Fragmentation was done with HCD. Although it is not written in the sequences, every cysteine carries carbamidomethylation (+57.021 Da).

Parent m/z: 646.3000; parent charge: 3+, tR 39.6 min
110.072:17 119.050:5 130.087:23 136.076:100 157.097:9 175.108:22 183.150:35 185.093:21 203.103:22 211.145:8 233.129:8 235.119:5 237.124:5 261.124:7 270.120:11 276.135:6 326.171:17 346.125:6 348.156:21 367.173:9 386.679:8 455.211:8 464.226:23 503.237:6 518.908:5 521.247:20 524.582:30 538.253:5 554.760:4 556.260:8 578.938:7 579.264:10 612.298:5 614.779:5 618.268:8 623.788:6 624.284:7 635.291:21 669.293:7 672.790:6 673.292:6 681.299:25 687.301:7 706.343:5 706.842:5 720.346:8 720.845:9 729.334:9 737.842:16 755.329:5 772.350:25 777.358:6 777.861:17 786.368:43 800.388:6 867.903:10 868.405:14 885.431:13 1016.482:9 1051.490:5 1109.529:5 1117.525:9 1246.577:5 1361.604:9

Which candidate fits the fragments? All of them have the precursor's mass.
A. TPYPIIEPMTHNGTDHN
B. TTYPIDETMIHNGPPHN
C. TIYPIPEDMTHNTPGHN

Option B. Matches among the b and y ions: 1 for A, 19 for B and 2 for C.

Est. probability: 0.99
Fragment assignments:
mz,ion
136.076,imm Y
786.368,y14^2
183.150,internal PI-CO
524.582,y14^3
681.299,y12^2
772.350,y7
464.226,y4
175.108,a2
203.103,b2
635.291,y6
185.093,b2-H2O
348.156,b3-H2O
521.247,y5
777.861,y14-NH3^2
326.171,internal PID
110.072,imm H
737.842,y13^2
868.405,y8-NH3
885.431,y8
270.120,y2
867.903,y15^2
729.334,y13-NH3^2
1016.482,y9
1117.525,y10
1361.604,y12
367.173,y3
211.145,internal PI
455.211,internal PIDE
386.679,y7^2
556.260,internal PIDET
618.268,y6-NH3
261.124,y5^2
578.938,y15^3
687.301,internal PIDETM
624.284,y11^2 13C
777.358,b14-NH3^2
673.292,y12-NH3^2 13C
623.788,y11^2
672.790,y12-NH3^2
346.125,internal DET
614.779,y11-H2O^2
755.329,y7-NH3
1246.577,y11
235.119,internal PH